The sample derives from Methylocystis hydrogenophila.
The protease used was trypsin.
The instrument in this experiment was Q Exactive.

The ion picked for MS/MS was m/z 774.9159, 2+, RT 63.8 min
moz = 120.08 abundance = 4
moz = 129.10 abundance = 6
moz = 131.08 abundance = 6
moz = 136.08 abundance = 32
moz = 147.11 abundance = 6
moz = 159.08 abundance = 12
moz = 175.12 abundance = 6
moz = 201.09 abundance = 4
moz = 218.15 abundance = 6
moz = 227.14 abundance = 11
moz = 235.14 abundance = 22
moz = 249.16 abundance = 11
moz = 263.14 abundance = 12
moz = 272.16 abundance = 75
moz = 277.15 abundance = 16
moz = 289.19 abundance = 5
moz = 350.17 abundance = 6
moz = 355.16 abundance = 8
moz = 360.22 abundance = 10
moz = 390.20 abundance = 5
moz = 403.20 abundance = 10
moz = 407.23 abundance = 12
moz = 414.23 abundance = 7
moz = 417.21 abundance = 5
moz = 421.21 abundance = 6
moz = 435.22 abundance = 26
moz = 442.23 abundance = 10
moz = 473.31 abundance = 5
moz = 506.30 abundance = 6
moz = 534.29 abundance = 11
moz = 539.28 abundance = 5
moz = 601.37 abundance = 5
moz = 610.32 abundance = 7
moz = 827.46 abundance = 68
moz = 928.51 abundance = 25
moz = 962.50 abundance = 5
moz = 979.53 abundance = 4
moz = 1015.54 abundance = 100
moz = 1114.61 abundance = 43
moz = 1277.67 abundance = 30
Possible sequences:
1. SALYVSTPEQLAAAK, 99%
Modified residues: none; Theoretical neutral mass: 1547.8195 Da; Precursor mass error: -1.5 ppm; Matched intensity: 91%; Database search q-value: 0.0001; Protein match: Peptide methionine sulfoxide reductase MsrA (msrA, A0ABX6EIH1); Residues: 139-153; Measured neutral mass: 1547.817 Da
Peak annotations: 1015.54: y10, 272.16: b3, 827.46: y8, 1114.61: y11, 136.08: imm Y, 1277.67: y12, 435.22: b4, 928.51: y9, 235.14: int. YV-CO, 277.15: int. LY, 159.08: b2, 263.14: int. YV, 407.23: a4, 249.16: int. LY-CO, 534.29: b5, 442.23: int. EQLA, 360.22: y4, 355.16: int. PEQ, 414.23: y8^2, 610.32: int. PEQLAA, 129.10: y1-H2O, 147.11: y1, 131.08: a2, 506.30: a5, 350.17: int. YVS, 218.15: y2, 539.28: int. PEQLA, 601.37: y6, 417.21: b4-H2O, 473.31: y5, 289.19: y3